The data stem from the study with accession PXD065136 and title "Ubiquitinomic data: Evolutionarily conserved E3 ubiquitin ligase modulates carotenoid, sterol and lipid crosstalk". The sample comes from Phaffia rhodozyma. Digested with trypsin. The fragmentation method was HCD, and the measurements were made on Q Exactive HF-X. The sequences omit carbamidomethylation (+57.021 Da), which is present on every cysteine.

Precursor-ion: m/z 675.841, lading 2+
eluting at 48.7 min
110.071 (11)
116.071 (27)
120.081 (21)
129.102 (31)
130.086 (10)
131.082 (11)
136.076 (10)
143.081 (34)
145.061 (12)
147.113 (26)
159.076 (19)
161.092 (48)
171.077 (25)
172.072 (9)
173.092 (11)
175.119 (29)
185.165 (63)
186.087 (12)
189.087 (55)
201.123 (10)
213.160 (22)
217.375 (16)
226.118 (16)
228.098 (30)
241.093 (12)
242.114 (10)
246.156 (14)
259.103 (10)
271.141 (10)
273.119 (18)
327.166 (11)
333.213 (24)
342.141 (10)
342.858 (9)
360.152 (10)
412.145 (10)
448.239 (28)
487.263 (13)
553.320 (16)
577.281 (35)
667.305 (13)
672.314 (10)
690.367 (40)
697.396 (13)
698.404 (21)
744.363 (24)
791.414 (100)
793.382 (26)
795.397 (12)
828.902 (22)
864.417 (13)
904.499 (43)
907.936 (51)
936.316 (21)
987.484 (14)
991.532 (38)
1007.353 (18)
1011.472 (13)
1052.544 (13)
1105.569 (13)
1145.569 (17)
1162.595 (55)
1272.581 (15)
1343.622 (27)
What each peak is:
y1-H2O 129.102
y1-NH3 130.086
TG-CO internal 131.082
y1 147.113
TG internal 159.076
a2 161.092
b2-H2O 171.077
GN internal 172.072
b2 189.087
SL internal 201.123
b3-H2O 228.098
GNS-H2O internal 241.093
GNS internal 259.103
TGN internal 273.119
y3 333.213
b4-H2O 342.141
b4 360.152
y4 448.239
y9-H2O++ 487.263
y5 577.281
y6 690.367
y7 791.414
y8 904.499
y9 991.532
y10 1105.569
y11-NH3 1145.569
y11 1162.595
Call: STGNSLTLEDSVK
Confidence: firm, 99%
Bonds covered: 10 of 12 | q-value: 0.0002 | Protein: leucine--tRNA ligase (A0A0F7SJW3) | Residues: 753-765 | Protein's organism: Phaffia rhodozyma